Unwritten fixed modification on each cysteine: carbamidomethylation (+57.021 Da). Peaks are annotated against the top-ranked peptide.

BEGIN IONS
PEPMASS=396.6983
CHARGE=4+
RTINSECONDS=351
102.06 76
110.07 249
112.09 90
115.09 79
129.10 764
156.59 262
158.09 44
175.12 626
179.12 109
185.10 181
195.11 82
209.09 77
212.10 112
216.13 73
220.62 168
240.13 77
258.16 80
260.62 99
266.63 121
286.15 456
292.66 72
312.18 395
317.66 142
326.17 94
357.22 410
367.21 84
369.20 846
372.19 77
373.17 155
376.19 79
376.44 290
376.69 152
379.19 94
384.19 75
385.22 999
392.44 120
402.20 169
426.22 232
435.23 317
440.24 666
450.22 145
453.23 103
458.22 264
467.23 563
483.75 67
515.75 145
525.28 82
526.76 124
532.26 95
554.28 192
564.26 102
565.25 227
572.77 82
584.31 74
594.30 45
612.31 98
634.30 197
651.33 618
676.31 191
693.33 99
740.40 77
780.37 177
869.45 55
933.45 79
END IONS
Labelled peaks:
  175.12 y1+ +R
  312.18 y2+ +H
  156.59 y2++
  369.20 y3+ +G
  185.10 y3++
  440.24 y4+ +A
  220.62 y4++
  554.28 y5+ +N
  651.33 y6+ +P
  326.17 y6++
  780.37 y7+ +E
  526.76 y10++ +GSK
  286.15 b2+ +RE
  385.22 b3+ +V
  532.26 b4+ +M(+15.99)
  266.63 b4++
  676.31 b6+ +GS
  933.45 b8+ +KE
  467.23 b8++
  515.75 b9++ +P
  572.77 b10++ +N
  158.09 y1-NH3+
  634.30 y6-NH3+
  317.66 y6-NH3++
  367.21 b3-H2O+
  525.28 b5-CH4SO+
  612.31 b6-CH4SO+
  740.40 b7-CH4SO+
  458.22 b8-H2O++
  564.26 b10-NH3++
  258.16 a2+
  357.22 a3+
  392.44 prec-NH3++++
  212.10 PN internal
  216.13 SK internal
  402.20 GSKE internal
  102.06 E immonium
  110.07 H immonium
  112.09 R-NH3 immonium
Top hit: REVM(+15.99)GSKEPNAGHR (prob. 99%)
Mods: oxidation on M4; Chemical formula: C63H106N24O22S; Intensity explained: 72%; Bond coverage: 11 of 13; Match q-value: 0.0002; Taxon: Homo sapiens; Precursor neutral mass: 1582.764 Da; Order taken from the database: R1-E2, G5-S6

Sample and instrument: This sample is of Homo sapiens origin. The sample: material: right atrium biopsy; clinical group: mitral valve regurgitation; fraction: 1. Protease used: trypsin. Fragmentation: HCD; instrument: Q Exactive.